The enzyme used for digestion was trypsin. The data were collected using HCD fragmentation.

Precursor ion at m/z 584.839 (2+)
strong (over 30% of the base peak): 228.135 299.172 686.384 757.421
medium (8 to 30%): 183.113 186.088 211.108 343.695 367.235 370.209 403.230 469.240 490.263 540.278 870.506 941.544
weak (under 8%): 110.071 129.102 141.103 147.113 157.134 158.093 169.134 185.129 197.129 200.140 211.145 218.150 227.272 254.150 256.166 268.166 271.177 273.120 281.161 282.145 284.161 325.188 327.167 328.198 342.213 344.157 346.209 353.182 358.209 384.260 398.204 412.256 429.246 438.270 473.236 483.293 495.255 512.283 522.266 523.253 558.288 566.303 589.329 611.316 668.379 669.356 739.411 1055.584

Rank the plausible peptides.
INALAPVSGQAK
Certainty: 99%

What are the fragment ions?
- 147.113: y1
- 218.150: y2
- 346.209: y3
- 403.230: y4
- 490.263: y5
- 589.329: y6
- 686.384: y7
- 343.695: y7^2
- 757.421: y8
- 870.506: y9
- 941.544: y10
- 1055.584: y11
- 228.135: b2
- 299.172: b3
- 412.256: b4
- 483.293: b5
- 129.102: y1-H2O
- 328.198: y3-H2O
- 473.236: y5-NH3
- 668.379: y7-H2O
- 669.356: y7-NH3
- 739.411: y8-H2O
- 370.209: y8-H2O^2
- 211.108: b2-NH3
- 281.161: b3-H2O
- 282.145: b3-NH3
- 200.140: a2
- 271.177: a3
- 384.260: a4
- 157.134: int(AL-CO)
- 158.093: int(NA-CO)
- 169.134: int(PV-CO)
- 185.129: int(AL)
- 186.088: int(NA)
- 197.129: int(PV)
- 256.166: int(ALA)
- 268.166: int(APV)
- 273.120: int(SGQ)
- 284.161: int(PVS)
- 344.157: int(SGQA)
- 469.240: int(PVSGQ)
- 540.278: int(PVSGQA)

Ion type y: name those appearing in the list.
y1, y2, y3, y4, y5, y6, y7, y8, y9, y10 and y11.

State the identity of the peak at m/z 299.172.
The peak at m/z 299.172 comes from b3, that is, the first 3 residues (INA), charge 1+.

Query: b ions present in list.
b2, b3, b4 and b5.